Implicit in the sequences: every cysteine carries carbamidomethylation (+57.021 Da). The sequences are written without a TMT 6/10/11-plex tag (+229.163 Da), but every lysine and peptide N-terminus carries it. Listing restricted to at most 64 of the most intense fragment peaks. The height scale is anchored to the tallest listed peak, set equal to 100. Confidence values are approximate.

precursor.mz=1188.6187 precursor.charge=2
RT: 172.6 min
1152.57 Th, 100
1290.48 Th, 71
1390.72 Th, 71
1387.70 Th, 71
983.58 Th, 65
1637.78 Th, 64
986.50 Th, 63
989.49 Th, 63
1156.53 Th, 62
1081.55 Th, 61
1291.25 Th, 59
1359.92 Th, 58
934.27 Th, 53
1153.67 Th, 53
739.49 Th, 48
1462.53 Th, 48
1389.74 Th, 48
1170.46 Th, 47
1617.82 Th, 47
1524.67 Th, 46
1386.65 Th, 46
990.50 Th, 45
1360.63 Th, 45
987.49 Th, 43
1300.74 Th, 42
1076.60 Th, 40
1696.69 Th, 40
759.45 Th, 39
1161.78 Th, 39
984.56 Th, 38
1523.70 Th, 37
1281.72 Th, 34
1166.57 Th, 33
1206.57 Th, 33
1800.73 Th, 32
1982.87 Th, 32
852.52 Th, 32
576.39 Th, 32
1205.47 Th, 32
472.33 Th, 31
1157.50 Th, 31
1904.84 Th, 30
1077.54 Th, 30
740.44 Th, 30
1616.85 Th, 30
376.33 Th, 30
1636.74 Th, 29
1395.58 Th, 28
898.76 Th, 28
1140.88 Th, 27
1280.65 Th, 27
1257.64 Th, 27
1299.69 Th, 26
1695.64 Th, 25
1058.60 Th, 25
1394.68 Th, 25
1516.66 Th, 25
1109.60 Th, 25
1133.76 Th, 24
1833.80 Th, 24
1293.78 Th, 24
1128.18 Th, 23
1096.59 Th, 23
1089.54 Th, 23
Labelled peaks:
376.33 → y1 +K
576.39 → y3 +TV
739.49 → y4 +Y
852.52 → y5 +I
1096.59 → y7 +N[+0.9840]E
1153.67 → y8 +G
1300.74 → y9 +F
1387.70 → y10 +S
1516.66 → y11 +E
1617.82 → y12 +T
1833.80 → y14 +SE
1904.84 → y15 +A
472.33 → b2 +LE
759.45 → b5 +ASE
989.49 → b7 +TE
1076.60 → b8 +S
1280.65 → b10 +FG
1395.58 → b11 +N[+0.9840]
1524.67 → b12 +E
1637.78 → b13 +I
1800.73 → b14 +Y
1058.60 → b8-H2O
740.44 → y4 M+1
990.50 → b7 M+1
1077.54 → b8 M+1
Peptide candidates:
1. LEASETESFGN[+0.9840]EIYTVK, probability 90%
Mods: deamidation on N11
Intensity explained: 37%
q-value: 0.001
Protein match: mRNA cap guanine-N(7) methyltransferase (Rnmt, Q9D0L8)
Order taken from the database: L1-E2, S4-E5, T15-V16

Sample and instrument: In terms of species, the sample is from Mus musculus. The sample was digested using trypsin. The instrument in this experiment was Orbitrap Fusion Lumos; ions were fragmented by CID. MS2 resolution: low (0.5 m/z tolerance).